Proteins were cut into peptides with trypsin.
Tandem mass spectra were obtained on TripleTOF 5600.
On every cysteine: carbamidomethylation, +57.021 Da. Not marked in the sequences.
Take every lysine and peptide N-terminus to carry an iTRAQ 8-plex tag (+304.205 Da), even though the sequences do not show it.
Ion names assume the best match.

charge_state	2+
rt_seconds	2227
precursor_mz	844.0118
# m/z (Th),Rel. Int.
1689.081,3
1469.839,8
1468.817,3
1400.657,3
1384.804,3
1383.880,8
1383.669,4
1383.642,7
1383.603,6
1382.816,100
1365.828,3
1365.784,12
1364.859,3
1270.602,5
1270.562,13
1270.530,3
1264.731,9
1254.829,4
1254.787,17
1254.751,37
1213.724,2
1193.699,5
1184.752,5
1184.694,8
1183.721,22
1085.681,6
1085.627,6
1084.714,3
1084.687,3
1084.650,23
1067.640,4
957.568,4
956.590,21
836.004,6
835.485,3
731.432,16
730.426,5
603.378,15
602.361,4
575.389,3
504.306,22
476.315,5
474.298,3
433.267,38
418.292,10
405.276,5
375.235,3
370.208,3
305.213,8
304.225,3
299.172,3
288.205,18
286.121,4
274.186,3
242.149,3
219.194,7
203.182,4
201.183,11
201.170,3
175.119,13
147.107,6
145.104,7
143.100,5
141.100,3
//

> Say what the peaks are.
- 175.12: y1+
- 274.19: y2+
- 375.24: y3+
- 474.30: y4+
- 602.36: y5+
- 730.43: y6+
- 956.59: y8+
- 1084.65: y9+
- 1183.72: y10+
- 1254.75: y11+
- 433.27: b1+
- 504.31: b2+
- 603.38: b3+
- 731.43: b4+
- 1085.68: b7+
- 1213.72: b8+
- 1067.64: b7-H2O+
- 405.28: a1+
- 476.32: a2+
- 575.39: a3+
- 835.49: precursor-NH3++
- 242.15: int. QI
- 299.17: int. AVQ
- 370.21: int. LQQ
- 305.21: whole tag

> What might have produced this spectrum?
1) QAVQILQQVTVR (99%)

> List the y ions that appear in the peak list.
y1, y2, y3, y4, y5, y6, y8, y9, y10 and y11.

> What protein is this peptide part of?
BAR domain-containing protein (SH3GL2, A0ABI7Y6G9), residues 228 to 239.

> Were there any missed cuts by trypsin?
It has none.